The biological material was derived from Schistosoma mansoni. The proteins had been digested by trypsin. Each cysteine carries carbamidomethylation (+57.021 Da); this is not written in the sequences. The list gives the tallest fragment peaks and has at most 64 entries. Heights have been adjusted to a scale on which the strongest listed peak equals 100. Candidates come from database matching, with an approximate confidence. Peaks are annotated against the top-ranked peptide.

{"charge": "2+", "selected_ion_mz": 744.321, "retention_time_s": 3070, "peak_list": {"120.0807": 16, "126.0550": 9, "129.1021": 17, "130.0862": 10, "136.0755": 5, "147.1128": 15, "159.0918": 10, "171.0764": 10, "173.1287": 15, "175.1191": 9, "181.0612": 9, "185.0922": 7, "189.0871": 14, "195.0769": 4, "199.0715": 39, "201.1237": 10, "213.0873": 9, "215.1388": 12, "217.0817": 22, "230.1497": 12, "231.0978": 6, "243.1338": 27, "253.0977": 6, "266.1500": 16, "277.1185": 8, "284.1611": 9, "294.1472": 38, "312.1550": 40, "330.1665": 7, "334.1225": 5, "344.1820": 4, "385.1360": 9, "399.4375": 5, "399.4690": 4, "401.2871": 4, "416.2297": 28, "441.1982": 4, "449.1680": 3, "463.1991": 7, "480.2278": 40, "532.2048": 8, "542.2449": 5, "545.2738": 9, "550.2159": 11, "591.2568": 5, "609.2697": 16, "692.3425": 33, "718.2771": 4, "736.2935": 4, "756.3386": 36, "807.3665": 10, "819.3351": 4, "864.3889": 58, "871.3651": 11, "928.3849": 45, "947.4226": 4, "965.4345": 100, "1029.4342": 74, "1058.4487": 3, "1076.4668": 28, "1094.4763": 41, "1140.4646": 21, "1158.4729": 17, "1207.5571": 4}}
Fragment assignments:
ion	m/z
F immonium	120.0807
y1-H2O	129.1021
y1-NH3	130.0862
y1	147.1128
W immonium	159.0918
internal-SL-CO	173.1287
a2	189.0871
b2-H2O	199.0715
internal-SL	201.1237
internal-ET-H2O	213.0873
internal-LE-CO	215.1388
b2	217.0817
y2-CH4SO	230.1497
internal-ET	231.0978
internal-LE	243.1338
y2-NH3	277.1185
y2	294.1472
b3-H2O	312.1550
b3	330.1665
internal-WM[Oxidation]	334.1225
internal-LET	344.1820
y3-CH4SO	416.2297
b4-H2O	441.1982
internal-GDFE	449.1680
y3-NH3	463.1991
y3	480.2278
b5-H2O	542.2449
y4-CH4SO	545.2738
y4-H2O	591.2568
y4	609.2697
y5-CH4SO	692.3425
y5	756.3386
y6-CH4SO	807.3665
y7-CH4SO	864.3889
y6	871.3651
y7	928.3849
y8-CH4SO	965.4345
y8	1029.4342
y9-CH4SO	1094.4763
y9-H2O	1140.4646
y9	1158.4729
y10-CH4SO	1207.5571
Best hit: ESLETGDFEWM[Oxidation]K
Confidence in the match: high, 99%
Runners-up: nothing close
Modifications: oxidation on M11 | Formula: C65H94N14O24S | Backbone bonds with an ion: 10 of 11 | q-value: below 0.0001 | Order not fixed by the main ion series: E1-S2